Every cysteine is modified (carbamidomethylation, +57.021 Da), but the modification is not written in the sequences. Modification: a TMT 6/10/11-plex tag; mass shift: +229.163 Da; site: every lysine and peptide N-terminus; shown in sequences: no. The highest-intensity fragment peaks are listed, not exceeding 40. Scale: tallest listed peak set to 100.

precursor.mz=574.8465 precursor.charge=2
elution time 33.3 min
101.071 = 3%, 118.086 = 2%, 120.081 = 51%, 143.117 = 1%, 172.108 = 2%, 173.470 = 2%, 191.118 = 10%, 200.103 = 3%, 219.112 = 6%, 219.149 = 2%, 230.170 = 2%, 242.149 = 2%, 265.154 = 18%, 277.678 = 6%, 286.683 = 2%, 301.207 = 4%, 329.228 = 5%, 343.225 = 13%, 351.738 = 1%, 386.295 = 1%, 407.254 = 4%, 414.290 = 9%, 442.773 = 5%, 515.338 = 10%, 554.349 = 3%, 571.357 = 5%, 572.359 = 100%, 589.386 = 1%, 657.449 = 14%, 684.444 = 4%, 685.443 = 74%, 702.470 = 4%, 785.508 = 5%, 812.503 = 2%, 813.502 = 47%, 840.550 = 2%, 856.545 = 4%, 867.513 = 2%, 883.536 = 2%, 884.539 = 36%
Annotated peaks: 101.071 = immonium Q; 118.086 = y1; 120.081 = immonium F; 172.108 = int(QA-28); 191.118 = int(AF-28); 200.103 = int(QA); 219.112 = int(AF); 230.170 = whole tag; 242.149 = int(IQ); 265.154 = y2; 301.207 = b1; 386.295 = a2; 414.290 = b2; 515.338 = b3; 554.349 = b4-18; 572.359 = b4; 657.449 = a5; 685.443 = b5; 785.508 = a6; 813.502 = b6; 856.545 = a7; 867.513 = b7-17; 884.539 = b7
Candidates, best first:
1. AITGIQAFV 99%
Modified residues: only the fixed ones
Formula: C51[13C]4H90N11[15N]O14
Precursor error: -1.7 ppm
Matched intensity: 87%
Taxon: Chaetomium thermophilum

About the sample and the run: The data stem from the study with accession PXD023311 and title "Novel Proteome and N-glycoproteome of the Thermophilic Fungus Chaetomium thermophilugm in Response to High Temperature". Sample organism: Thermochaetoides thermophila. Recorded for this sample: strain: CGMCC 3.17990; material: mycelium; medium: CCM medium; time: 3 days growth; temperature: 30, 50 and 55 °C mixed in one TMT set; fraction: 18. Digestion was done with trypsin. The mass spectrometer used was Q Exactive Plus, with HCD as the fragmentation method.